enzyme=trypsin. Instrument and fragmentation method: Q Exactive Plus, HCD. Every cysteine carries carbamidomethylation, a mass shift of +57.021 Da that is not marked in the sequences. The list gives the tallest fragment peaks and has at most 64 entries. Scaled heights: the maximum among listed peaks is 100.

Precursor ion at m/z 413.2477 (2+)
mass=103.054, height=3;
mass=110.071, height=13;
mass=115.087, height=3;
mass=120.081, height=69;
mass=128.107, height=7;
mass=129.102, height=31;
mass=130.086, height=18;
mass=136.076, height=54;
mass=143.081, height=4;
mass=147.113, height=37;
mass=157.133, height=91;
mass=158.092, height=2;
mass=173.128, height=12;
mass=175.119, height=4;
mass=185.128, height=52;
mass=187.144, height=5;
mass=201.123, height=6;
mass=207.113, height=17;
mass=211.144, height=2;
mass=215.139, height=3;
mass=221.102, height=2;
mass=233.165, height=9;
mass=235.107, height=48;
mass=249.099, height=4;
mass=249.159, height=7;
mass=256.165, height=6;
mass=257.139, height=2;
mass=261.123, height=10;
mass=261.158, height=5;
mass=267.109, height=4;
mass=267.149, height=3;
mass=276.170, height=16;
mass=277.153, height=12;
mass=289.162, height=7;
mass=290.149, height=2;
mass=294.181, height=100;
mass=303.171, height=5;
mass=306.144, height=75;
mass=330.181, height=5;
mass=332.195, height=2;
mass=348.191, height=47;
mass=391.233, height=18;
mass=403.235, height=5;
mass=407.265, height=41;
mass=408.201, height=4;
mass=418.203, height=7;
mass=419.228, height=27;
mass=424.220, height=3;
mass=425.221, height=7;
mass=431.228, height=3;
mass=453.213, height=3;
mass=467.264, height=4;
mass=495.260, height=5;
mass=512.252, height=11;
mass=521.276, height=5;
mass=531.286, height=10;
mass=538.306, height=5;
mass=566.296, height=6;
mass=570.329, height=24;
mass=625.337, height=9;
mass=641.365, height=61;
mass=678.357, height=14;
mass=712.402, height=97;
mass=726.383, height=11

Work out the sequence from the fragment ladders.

Given a precursor m/z of 413.2477 and a charge of 2+, the neutral mass equals 824.481 Da.

y ions in order from the C-terminus, measured from water plus a proton (19.018):
y1 147.113: +128.095 = K
y2 294.181: +147.068 = F
y3 407.265: +113.084 = L/I
y4 570.329: +163.064 = Y
y5 641.365: +71.036 = A
y6 712.402: +71.037 = A
Remainder from the last y ion to MH+: 113.09 = L/I

The b ladder begins at 1.007 (a proton) and is read from the N-terminus:
b2 185.128: +184.121 = maybe A + L/I; order not shown
b3 256.165: +71.037 = A
b4 419.228: +163.063 = Y
Going from the last b ion to the whole peptide (MH+ minus water): 388.25 = a gap that this step does not resolve

matched_peptide = IAAYLFK; calculated_mass = 824.480 Da. The ladders do not distinguish L from I.

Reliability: 0.99
Identified fragments: {"y2": 294.181, "y6": 712.402, "a2": 157.133, "internal AAY": 306.144, "immonium F": 120.081, "y5": 641.365, "immonium Y": 136.076, "b2": 185.128, "internal AY": 235.107, "y6-17^2+": 348.191, "y3": 407.265, "y1": 147.113, "y1-18": 129.102, "b4": 419.228, "y4": 570.329, "a4": 391.233, "y1-17": 130.086, "internal AY-28": 207.113, "y2-18": 276.170, "y2-17": 277.153, "internal LF-28": 233.165, "b3": 256.165, "internal LF": 261.158, "internal AYLF": 495.260, "internal AA": 143.081, "internal YLF": 424.220, "internal AA-28": 115.087}